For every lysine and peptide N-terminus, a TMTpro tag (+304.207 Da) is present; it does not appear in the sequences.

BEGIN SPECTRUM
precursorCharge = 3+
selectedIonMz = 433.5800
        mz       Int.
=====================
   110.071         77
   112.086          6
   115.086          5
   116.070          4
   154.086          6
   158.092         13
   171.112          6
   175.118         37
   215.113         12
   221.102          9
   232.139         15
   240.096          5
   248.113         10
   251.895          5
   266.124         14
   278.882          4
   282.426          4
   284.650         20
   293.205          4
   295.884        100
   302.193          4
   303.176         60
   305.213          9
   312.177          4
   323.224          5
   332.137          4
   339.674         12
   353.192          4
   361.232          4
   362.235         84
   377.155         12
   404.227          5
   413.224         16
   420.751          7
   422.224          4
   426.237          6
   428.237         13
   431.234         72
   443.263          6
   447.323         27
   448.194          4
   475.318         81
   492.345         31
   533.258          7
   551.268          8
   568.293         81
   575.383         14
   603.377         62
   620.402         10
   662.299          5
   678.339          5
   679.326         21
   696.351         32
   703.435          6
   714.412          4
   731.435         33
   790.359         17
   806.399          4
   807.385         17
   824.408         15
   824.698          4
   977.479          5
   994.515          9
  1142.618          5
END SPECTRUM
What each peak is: 175.118 = y1 +R, 232.139 = y2 +G, 303.176 = y3 +A, 431.234 = y4 +Q, 568.293 = y5 +H, 284.650 = y5 2+, 696.351 = y6 +Q, 824.408 = y7 +Q, 362.235 = b1 +G, 475.318 = b2 +L, 603.377 = b3 +Q, 731.435 = b4 +Q, 158.092 = y1-NH3, 215.113 = y2-NH3, 413.224 = y4-H2O, 551.268 = y5-NH3, 679.326 = y6-NH3, 807.385 = y7-NH3, 714.412 = b4-NH3, 426.237 = b5-NH3 2+, 447.323 = a2, 575.383 = a3, 703.435 = a4, 266.124 = internal-QH, 110.071 = H immonium, 112.086 = R-NH3 immonium, 305.213 = tag ion
Proposed peptide: GLQQHQAGR
Confidence: 0.99
Modified residues: only the fixed ones | Formula: C48[13C]7H92N18[15N]2O16 | Theoretical neutral mass: 1297.7176 Da | Mass error: +0.5 ppm | Explained intensity: 71% | Bonds covered: 8 of 8 | Neutral mass: 1297.718 Da

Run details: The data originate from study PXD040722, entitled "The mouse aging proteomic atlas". The sample was sourced from Mus musculus. Recorded for this sample: strain: C57BL/6J; genotype: wild type; mixed in run: ages 6, 15, 24 and 30 months. The proteins were cleaved with trypsin. The instrument in this experiment was Orbitrap Fusion Lumos.